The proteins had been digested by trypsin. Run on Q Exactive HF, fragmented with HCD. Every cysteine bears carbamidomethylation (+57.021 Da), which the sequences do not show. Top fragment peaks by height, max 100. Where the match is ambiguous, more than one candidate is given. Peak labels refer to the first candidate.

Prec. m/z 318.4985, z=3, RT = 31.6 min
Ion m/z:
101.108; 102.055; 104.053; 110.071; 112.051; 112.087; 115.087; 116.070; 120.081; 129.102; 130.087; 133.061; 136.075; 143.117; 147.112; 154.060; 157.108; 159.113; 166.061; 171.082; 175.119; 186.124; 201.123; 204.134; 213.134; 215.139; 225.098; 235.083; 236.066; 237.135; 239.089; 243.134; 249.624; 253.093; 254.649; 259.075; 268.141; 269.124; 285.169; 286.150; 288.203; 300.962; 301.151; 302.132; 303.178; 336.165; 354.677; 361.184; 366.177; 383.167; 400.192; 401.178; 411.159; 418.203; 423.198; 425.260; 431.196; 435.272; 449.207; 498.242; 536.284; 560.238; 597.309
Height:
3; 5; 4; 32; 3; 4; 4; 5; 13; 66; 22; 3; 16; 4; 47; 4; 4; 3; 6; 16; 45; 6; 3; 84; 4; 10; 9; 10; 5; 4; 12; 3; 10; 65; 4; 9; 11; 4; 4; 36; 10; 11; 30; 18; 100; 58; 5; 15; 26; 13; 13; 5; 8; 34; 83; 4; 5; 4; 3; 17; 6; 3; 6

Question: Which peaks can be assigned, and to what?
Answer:
175.119 y1
303.178 y2
418.203 y3
253.093 b2
366.177 b3
423.198 b4
536.284 b5
157.108 y1-H2O
285.169 y2-H2O
286.150 y2-NH3
400.192 y3-H2O
401.178 y3-NH3
235.083 b2-H2O
225.098 a2
110.071 imm. H
112.087 imm. R-NH3

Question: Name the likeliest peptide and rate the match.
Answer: DHLGLDQR
Reliability: 99%

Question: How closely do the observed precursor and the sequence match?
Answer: Calculated m/z 318.4982 implies an error of +1.1 ppm.

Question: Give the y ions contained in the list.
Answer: y1, y2 and y3.

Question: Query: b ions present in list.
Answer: b2, b3, b4 and b5.

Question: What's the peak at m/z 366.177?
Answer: The ion b3 gives the peak at m/z 366.177; it corresponds to the first 3 residues (DHL), charge 1+.